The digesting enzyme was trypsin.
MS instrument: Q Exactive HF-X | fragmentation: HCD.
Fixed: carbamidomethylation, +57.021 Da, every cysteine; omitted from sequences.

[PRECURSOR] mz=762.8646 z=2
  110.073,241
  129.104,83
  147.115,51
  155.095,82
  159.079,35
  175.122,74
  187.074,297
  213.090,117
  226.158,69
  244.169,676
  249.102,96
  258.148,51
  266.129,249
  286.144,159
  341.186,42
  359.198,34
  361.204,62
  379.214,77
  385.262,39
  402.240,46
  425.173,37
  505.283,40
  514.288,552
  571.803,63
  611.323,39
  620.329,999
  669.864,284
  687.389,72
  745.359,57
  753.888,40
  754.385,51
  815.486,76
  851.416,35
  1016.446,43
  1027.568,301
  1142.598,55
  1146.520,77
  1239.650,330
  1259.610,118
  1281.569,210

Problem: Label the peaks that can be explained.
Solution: y2 (244.169), b2 (266.129), imm. H (110.073), b10 (1281.569), y10 (1259.610), b2-NH3 (249.102), y1-H2O (129.104), y9 (1146.520), b3 (379.214), y2-H2O (226.158), b3-H2O (361.204), y1 (147.115), y3-H2O (341.186), b7 (851.416), y3 (359.198)

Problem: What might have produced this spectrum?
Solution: HQITENQWEDPK
Posterior probability: 90%

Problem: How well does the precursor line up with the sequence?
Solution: Calculation gives m/z 762.8575, hence an error of +9.3 ppm.

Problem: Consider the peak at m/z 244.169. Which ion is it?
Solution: m/z 244.169 is labelled y2, which refers to the last 2 residues (PK), charge 1+.

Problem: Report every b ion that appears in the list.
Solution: b2, b3, b7 and b10.